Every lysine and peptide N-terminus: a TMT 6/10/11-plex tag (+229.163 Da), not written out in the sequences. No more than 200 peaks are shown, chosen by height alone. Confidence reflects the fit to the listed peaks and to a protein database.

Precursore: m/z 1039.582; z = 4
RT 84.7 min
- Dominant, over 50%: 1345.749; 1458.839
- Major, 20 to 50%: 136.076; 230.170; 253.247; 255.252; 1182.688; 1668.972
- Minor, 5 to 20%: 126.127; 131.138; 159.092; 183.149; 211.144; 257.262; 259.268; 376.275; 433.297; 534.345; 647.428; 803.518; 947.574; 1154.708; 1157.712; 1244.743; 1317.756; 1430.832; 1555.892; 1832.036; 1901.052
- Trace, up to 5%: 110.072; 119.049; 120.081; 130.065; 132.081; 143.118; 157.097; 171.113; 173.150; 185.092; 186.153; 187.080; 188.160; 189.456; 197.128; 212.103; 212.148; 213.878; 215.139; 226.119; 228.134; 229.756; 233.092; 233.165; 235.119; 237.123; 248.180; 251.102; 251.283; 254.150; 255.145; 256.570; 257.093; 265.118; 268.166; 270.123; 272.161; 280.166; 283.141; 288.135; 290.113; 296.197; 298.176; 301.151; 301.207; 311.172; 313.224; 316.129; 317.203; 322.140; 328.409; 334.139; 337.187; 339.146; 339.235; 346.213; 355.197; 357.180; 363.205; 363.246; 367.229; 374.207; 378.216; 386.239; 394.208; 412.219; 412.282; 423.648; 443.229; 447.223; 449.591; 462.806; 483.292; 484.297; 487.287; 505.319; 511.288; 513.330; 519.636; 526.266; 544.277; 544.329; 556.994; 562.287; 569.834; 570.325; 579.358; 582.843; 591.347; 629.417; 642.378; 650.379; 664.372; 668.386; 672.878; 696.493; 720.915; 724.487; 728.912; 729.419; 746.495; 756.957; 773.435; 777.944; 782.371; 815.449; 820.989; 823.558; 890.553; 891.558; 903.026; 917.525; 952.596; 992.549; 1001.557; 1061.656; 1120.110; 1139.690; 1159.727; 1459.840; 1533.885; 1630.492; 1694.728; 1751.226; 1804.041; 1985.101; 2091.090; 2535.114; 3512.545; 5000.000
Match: HKVETEYLPLYSTYGLGLTTWSPLGSGVLTGK (99%)
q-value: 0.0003 | Measured neutral mass: 4154.299 Da | Residues the ladder does not order: T5-E6, S12-T20, P23-L24
Identified fragments: 1458.839 -> b8 | 1345.749 -> b7 | 1182.688 -> b6 | 1668.972 -> b10 | 230.170 -> intact tag | 136.076 -> imm Y | 433.297 -> y2 | 1555.892 -> b9 | 647.428 -> y4 | 534.345 -> y3 | 1317.756 -> a7 | 1157.712 -> y10 | 183.149 -> LP-CO internal | 126.127 -> reporter | 211.144 -> LP internal | 1430.832 -> y12 | 376.275 -> y1 | 947.574 -> y8 | 159.092 -> imm W | 1244.743 -> y11 | 803.518 -> y6 | 1901.052 -> b12-H2O | 1832.036 -> b11 | 131.138 -> reporter | 952.596 -> b4 | 1804.041 -> a11 | 185.092 -> SP internal | 110.072 -> imm H | 374.207 -> YLP internal | 890.553 -> y7 | 171.113 -> GL internal | 254.150 -> GLT-H2O internal | 143.118 -> GL-CO internal | 724.487 -> b2 | 1001.557 -> b13-H2O^2 | 720.915 -> b8-H2O^2 | 355.197 -> SPLG internal | 746.495 -> y5 | 664.372 -> b7-H2O^2 | 268.166 -> PLG internal | 823.558 -> b3 | 511.288 -> PLGSGV internal | 237.123 -> TY-CO internal | 629.417 -> y4-H2O | 696.493 -> a2 | 157.097 -> GV internal | 412.219 -> PLGSG internal | 412.282 -> b3^2 | 265.118 -> TY internal | 228.134 -> GLG internal | 367.229 -> b1 | 322.140 -> TYG internal | 251.102 -> YS internal | 288.135 -> TW internal | 1139.690 -> y10-H2O | 272.161 -> GLT internal | 197.128 -> LT-H2O internal | 215.139 -> LT internal | 582.843 -> b6-H2O^2 | 298.176 -> SPL internal | 280.166 -> SPL-H2O internal | 233.092 -> YS-H2O internal | 556.994 -> b10^3 | 339.235 -> a1 | 301.151 -> GSGV internal | 562.287 -> PLYST internal | 270.123 -> TW-H2O internal | 579.358 -> y10^2 | 891.558 -> y7 isotope | 212.148 -> LP internal isotope | 1459.840 -> b8 isotope

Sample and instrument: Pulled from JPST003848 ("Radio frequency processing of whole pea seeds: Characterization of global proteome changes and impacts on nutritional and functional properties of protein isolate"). The sample analysed here came from Lathyrus oleraceus subsp. oleraceus. The enzyme used for digestion was trypsin. Instrument: Q Exactive.